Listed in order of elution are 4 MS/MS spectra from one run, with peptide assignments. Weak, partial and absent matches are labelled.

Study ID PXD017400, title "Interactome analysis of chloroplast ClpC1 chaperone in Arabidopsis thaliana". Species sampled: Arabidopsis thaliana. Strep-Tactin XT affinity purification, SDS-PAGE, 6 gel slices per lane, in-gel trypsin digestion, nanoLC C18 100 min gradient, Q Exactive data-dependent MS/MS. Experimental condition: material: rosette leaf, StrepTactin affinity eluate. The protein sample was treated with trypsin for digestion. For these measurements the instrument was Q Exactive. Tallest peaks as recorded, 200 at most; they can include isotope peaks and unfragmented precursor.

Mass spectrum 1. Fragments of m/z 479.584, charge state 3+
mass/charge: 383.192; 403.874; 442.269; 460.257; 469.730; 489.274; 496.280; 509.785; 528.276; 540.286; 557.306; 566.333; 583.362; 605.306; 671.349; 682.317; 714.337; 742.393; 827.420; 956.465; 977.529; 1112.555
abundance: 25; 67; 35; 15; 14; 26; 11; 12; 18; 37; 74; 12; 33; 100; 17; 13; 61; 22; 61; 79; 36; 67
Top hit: NLPGVELC[+71.0371]HVER
Est. probability: 90%
Lower-ranked matches: none close
Formula: C61H101N19O19S | Bonds covered: 7 of 11
Fragment assignments: y_4 (540.286), y_5 (714.337), y_6 (827.420), y_7 (956.465), y_8^2+ (528.276), y_9 (1112.555), y_10^2+ (605.306), y_10^3+ (403.874), y_7-18^2+ (469.730), internal-PGVE (383.192), internal-PGVEL (496.280)

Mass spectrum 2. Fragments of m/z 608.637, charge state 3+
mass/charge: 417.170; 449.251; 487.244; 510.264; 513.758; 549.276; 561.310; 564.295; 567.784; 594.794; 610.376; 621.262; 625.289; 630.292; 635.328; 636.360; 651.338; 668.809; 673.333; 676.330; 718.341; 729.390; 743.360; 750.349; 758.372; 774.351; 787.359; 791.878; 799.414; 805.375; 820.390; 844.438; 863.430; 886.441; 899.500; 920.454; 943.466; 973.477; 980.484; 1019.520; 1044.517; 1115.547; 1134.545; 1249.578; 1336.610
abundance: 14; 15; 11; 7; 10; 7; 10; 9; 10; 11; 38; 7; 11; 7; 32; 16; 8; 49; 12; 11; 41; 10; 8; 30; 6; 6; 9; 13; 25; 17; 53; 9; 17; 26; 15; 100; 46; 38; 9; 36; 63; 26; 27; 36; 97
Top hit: AIGFVSDDVGLDADK[+14.0157]C[+57.0215]K
Est. probability: 75%
Lower-ranked matches: AIGFVSDDVGLDADKC[+57.0215]K[+14.0157] 5%; AIGFVSDDVGLDAD[+14.0157]KC[+57.0215]K 5%
Same sequence; the site is what is uncertain.
Fragment assignments for the leading candidate: y_3 (449.251), y_5 (635.328), y_6 (750.349), y_7 (863.430), y_8 (920.454), y_9 (1019.520), y_9^2+ (510.264), y_10 (1134.545), y_10^2+ (567.784), y_11 (1249.578), y_11^2+ (625.289), y_12 (1336.610), y_12^2+ (668.809), y_13^2+ (718.341), y_14^2+ (791.878), y_15^2+ (820.390), b_8 (805.375), b_8-18 (787.359), b_9-18 (886.441), b_10-18 (943.466)

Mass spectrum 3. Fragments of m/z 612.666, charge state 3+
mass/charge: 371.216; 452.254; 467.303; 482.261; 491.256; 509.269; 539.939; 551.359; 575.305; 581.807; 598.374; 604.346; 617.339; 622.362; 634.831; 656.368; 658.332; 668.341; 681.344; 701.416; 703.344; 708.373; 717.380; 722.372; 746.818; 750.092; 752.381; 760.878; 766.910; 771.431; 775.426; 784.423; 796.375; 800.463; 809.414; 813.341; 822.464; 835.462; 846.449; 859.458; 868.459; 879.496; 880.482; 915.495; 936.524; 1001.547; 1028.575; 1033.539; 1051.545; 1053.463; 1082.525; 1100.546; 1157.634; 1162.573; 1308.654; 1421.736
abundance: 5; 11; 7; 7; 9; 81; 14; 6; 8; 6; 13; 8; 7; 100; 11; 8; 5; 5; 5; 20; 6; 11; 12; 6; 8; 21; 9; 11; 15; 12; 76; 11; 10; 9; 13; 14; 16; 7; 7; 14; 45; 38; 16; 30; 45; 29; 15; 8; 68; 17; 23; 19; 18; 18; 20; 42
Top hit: VWKLEQN[+0.9840]GGSIIGGTFK as its M+1 isotope
Est. probability: 90%
Lower-ranked matches: none close
Formula: C84H131N21O25 | Bonds covered: 13 of 16
Fragment assignments: y_4 (452.254), y_5 (509.269), y_6 (622.362), y_8 (822.464), y_9 (879.496), y_10 (936.524), y_11 (1051.545), y_13 (1308.654), y_14 (1421.736), y_15^2+ (775.426), y_16^2+ (868.459), b_5 (656.368), b_6 (784.423), b_10 (1100.546), y_5-18 (491.256), y_6-18 (604.346), y_11-18 (1033.539), y_12-17 (1162.573), y_15-17^2+ (766.910), y_16-18^2+ (859.458), b_10-18 (1082.525)

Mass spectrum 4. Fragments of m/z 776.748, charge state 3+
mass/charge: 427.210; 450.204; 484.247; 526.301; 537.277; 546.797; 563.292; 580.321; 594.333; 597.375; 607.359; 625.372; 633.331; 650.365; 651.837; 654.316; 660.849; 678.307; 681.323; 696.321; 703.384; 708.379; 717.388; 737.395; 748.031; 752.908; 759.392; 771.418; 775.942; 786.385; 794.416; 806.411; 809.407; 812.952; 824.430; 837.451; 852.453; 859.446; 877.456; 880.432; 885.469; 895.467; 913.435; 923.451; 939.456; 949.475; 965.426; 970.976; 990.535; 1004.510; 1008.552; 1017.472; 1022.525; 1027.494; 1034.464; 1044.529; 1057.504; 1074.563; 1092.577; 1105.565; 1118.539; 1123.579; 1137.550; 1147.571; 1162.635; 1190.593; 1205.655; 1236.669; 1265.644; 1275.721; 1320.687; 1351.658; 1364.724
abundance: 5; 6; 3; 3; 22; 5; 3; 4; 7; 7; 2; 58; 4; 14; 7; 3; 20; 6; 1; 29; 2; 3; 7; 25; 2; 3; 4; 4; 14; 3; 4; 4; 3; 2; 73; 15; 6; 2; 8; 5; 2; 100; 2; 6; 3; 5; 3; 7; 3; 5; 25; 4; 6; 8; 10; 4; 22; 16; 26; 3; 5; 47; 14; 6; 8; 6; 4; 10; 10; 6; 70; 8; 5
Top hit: KGVSGPVPN[+0.9840]GPTLDIASSLYQAR
Est. probability: 98%
Lower-ranked matches: none close
Formula: C102H166N28O34 | Bonds covered: 12 of 22
Fragment assignments: y_4 (537.277), y_5 (650.365), y_6 (737.395), y_7 (824.430), y_8 (895.467), y_9 (1008.552), y_10 (1123.579), y_11 (1236.669), y_20^2+ (1022.525), b_6 (526.301), b_7 (625.372), b_9 (837.451), b_12 (1092.577), b_13 (1205.655), b_14 (1320.687), b_14^2+ (660.849), b_15^2+ (717.388), b_16^2+ (752.908), y_9-18 (990.535), y_10-18 (1105.565), b_7-18 (607.359), b_12-18 (1074.563), b_13-18^2+ (594.333), b_14-18^2+ (651.837), b_15-18^2+ (708.379), a_7 (597.375)